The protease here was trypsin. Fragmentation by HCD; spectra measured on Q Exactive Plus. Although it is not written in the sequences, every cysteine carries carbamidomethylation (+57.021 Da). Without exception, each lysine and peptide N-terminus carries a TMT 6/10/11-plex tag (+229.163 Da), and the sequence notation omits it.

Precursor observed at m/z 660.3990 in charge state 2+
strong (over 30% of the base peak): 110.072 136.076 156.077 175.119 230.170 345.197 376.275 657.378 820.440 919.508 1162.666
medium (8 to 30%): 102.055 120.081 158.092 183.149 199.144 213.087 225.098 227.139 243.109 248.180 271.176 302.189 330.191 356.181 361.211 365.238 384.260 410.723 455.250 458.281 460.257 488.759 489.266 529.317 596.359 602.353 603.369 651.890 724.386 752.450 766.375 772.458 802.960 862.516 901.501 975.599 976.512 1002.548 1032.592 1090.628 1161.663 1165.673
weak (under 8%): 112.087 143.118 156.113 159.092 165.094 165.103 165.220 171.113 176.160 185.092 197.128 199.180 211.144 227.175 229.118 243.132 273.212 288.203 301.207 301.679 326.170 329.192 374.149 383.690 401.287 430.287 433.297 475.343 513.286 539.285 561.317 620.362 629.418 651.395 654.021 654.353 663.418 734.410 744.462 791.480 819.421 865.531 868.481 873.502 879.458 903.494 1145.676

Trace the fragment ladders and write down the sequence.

The neutral mass is 1318.783 Da for the 2+ precursor at m/z 660.3990.

For the y series, read from the C-terminus and start from water plus a proton (19.018):
y1 175.119: +156.101 = R
y2 288.203: +113.084 = L/I
y3 401.287: +113.084 = L/I
y5 663.418: +262.131 = a gap that could be V + Y
y6 791.480: +128.062 = Q
y7 862.516: +71.036 = A
y8 975.599: +113.083 = L/I
Mass difference, last y ion to MH+: 344.19 = D with the terminal +229.16

Starting from a proton (1.007), the b series reads from the N-terminus:
b1 345.197: +344.190 = D with the terminal +229.16
b2 458.281: +113.084 = L/I
b3 529.317: +71.036 = A
b4 657.378: +128.061 = Q
b5 820.440: +163.062 = Y
b6 919.508: +99.068 = V
b7 1032.592: +113.084 = L/I
b8 1145.676: +113.084 = L/I
Spacing between the final b ion and MH+ minus water: 156.10 = R

We match the spectrum to DLAQYVLIR, calculated mass 1318.781 Da. Caveat: nothing in these steps tells L from I.

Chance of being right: 0.99
Annotation: 175.119 y1, 288.203 y2, 401.287 y3, 663.418 y5, 791.480 y6, 862.516 y7, 975.599 y8, 345.197 b1, 458.281 b2, 529.317 b3, 657.378 b4, 820.440 b5, 919.508 b6, 1032.592 b7, 1145.676 b8, 158.092 y1-NH3, 271.176 y2-NH3, 384.260 y3-NH3, 901.501 b6-H2O, 430.287 a2, 651.395 parent-H2O^2, 651.890 parent-NH3^2, 112.087 imm R-NH3, 136.076 imm Y, 230.170 cleaved tag